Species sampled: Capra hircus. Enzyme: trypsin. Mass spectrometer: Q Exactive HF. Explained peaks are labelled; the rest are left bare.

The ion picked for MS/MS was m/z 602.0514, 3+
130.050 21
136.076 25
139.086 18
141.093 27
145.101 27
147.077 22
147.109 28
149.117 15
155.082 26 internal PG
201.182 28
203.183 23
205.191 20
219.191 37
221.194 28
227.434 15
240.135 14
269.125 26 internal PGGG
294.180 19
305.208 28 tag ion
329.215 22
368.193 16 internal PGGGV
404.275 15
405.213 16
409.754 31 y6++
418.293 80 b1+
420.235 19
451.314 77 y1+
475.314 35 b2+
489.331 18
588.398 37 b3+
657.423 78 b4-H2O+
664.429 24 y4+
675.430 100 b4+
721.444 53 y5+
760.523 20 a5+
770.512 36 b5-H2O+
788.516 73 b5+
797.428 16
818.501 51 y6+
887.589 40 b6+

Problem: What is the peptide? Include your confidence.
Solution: (+304.21)-LGLSLVVPGGGVK(+304.21), 0.99

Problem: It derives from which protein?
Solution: Gamma-soluble NSF attachment protein (NAPG, A0A452DKZ3), residues 269 to 281 (not unique: other genes encoding it, 3).

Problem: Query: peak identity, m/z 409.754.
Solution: The identity of the m/z 409.754 peak is y6++: the last 6 residues (PGGGVK), charge 2+.

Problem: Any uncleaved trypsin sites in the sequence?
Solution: Count: 0.